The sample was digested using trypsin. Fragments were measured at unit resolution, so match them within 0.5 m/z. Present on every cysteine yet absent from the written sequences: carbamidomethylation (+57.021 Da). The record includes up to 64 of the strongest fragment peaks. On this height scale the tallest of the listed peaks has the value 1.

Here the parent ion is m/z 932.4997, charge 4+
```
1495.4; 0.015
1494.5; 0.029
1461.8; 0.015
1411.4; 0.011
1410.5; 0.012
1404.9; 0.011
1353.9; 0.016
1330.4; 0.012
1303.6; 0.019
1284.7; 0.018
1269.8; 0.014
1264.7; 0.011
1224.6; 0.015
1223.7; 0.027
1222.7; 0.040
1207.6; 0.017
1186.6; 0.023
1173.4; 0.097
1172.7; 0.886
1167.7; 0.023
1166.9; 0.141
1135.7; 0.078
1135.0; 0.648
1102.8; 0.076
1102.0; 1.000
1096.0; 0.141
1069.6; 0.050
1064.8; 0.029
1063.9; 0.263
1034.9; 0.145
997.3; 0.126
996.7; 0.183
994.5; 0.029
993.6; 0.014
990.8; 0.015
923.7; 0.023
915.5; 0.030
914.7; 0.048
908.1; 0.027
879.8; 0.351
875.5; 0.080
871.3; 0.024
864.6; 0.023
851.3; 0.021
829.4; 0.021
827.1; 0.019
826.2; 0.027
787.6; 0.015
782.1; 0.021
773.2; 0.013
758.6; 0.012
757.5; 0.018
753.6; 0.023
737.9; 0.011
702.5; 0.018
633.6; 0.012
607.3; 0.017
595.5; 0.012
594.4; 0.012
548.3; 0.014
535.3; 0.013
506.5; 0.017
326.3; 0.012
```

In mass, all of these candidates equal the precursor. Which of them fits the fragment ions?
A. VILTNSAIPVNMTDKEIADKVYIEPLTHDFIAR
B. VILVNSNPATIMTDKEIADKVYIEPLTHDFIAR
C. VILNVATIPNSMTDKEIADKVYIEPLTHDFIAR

Best fit: B

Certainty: 99%
What each peak is:
y_19(3+): 753.6
y_26(3+): 996.7
y_27(3+): 1034.9
y_28(3+): 1063.9
y_9: 1069.6
y_29-H2O(3+) or y_29-NH3(3+): 1096.0
y_29(3+): 1102.0
y_30(3+): 1135.0
y_31(3+): 1172.7
y_26(2+): 1494.5